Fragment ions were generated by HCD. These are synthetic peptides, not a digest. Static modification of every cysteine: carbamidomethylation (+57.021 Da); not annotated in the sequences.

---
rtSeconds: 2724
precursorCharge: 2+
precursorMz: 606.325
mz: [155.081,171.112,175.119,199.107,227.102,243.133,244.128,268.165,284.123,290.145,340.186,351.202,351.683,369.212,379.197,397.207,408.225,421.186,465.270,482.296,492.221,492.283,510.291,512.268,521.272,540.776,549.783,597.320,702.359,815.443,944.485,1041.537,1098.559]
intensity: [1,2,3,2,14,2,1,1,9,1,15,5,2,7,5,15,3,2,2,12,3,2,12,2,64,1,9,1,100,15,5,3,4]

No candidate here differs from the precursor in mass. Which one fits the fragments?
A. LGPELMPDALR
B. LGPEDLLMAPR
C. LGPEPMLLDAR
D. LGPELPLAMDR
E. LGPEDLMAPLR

D
Number of matched b and y ions: 14 for A, 11 for B, 11 for C, 17 for D and 11 for E.

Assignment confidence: near certain, 99%
Fragment ions: 155.08 is int(GP), 171.11 is b(2), 175.12 is y(1), 199.11 is int(PE-CO), 227.10 is int(PE), 243.13 is int(EL), 268.17 is b(3), 284.12 is int(GPE), 290.15 is y(2), 340.19 is int(PEL), 351.68 is y(6)++, 369.21 is a(4), 379.20 is b(4)-H2O, 397.21 is b(4), 408.23 is y(7)++, 421.19 is y(3), 482.30 is a(5), 492.22 is y(4), 492.28 is b(5)-H2O, 510.29 is b(5), 512.27 is y(9)-H2O++, 521.27 is y(9)++, 540.78 is y(10)-H2O++, 549.78 is y(10)++, 597.32 is p-H2O++, 702.36 is y(6), 815.44 is y(7), 944.49 is y(8), 1041.54 is y(9), 1098.56 is y(10)